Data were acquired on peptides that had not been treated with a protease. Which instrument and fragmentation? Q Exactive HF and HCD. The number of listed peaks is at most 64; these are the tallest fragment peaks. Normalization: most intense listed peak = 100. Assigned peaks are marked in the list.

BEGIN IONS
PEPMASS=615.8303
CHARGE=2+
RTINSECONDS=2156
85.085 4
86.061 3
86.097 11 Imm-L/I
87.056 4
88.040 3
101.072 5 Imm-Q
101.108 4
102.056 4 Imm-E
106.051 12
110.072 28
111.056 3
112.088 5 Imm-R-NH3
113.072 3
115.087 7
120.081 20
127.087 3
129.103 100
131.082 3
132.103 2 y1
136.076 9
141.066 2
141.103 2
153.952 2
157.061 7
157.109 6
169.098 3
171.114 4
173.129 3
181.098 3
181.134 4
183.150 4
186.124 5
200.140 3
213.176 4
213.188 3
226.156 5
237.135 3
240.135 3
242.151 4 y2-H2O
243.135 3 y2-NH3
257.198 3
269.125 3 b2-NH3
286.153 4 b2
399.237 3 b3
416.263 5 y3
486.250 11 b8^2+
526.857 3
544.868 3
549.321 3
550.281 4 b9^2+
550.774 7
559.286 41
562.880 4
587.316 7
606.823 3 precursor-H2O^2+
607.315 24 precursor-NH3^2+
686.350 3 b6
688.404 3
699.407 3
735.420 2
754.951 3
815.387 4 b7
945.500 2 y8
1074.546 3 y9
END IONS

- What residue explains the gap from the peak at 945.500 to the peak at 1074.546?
  The spacing comes out at 129.046. That corresponds to glutamate (E), residue mass 129.043.

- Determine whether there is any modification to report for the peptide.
  No.

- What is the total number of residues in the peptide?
  It has 10 residues.

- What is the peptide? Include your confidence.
  RELSEAERQL, probability 99%

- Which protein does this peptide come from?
  Speckle targeted PIP5K1A-regulated poly(A) polymerase (TUT1, Q9H6E5), residues 170 to 179.